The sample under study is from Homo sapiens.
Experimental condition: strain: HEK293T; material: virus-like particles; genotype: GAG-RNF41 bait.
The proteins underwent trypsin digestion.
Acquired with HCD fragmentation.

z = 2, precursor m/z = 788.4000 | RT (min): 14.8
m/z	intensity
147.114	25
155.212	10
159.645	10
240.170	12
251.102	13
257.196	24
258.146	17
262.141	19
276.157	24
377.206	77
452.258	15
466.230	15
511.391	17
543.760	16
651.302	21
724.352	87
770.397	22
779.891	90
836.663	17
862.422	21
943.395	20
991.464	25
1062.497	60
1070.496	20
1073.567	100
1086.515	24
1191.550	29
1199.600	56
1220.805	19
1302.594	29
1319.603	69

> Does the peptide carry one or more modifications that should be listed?
No, none.

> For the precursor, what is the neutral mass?
Take the m/z, subtract 1.00728, multiply what remains by 2, and you get 1574.785 Da.

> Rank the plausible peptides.
KKQEAEENEITEK
Probability correct: 99%

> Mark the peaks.
147.11,y1+
240.17,b2-NH3+
257.20,b2+
258.15,y2-H2O+
276.16,y2+
377.21,y3+
543.76,b9++
651.30,y11-H2O++
724.35,y12++
779.89,precursor-NH3++
862.42,y7+
991.46,y8+
1062.50,y9+
1086.52,b9+
1191.55,y10+
1199.60,b10+
1319.60,y11+

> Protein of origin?
Ubiquitin carboxyl-terminal hydrolase 8 (USP8, P40818), residues 505 to 517.

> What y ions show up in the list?
y1, y2, y3, y7, y8, y9, y10, y11 and y12.

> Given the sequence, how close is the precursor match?
Using the theoretical m/z of 788.3967, one obtains an error of +4.2 ppm.

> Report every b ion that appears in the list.
b2, b9 and b10.